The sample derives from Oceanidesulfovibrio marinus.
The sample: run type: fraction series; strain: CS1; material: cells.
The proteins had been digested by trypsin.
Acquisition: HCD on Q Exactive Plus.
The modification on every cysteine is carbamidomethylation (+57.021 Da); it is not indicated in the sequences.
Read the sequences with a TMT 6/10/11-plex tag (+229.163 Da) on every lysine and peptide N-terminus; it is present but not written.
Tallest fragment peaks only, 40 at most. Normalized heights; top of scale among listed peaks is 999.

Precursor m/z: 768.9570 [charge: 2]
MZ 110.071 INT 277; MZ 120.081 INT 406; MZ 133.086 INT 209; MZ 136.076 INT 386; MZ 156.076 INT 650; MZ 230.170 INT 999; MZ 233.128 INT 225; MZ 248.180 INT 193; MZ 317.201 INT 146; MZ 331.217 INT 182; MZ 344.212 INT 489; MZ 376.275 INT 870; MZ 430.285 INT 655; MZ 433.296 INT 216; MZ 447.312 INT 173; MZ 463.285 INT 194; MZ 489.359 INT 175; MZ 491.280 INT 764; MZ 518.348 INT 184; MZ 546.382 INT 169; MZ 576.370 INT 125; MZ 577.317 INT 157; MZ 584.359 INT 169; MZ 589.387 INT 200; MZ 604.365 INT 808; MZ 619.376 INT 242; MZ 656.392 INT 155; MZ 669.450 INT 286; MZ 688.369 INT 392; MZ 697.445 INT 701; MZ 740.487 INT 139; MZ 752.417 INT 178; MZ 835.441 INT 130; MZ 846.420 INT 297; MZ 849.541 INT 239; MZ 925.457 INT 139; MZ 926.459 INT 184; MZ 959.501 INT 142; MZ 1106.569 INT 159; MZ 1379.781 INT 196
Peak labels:
376.275,y1
447.312,y2
518.348,y3
589.387,y4
849.541,y6
331.217,b1
688.369,b4
835.441,b5
430.285,y2-NH3
120.081,imm. F
230.170,cleaved tag
Assignment: TLEDFLAAAK
Estimated probability: 99%
Could also be: none found
Calculated mass: 1535.8965 Da; Precursor mass error: +1.9 ppm; Matched intensity: 35%; From protein: Tripartite tricarboxylate transporter substrate binding protein (DQK91_02585, A0A6P1ZQS4); Residues: 137-146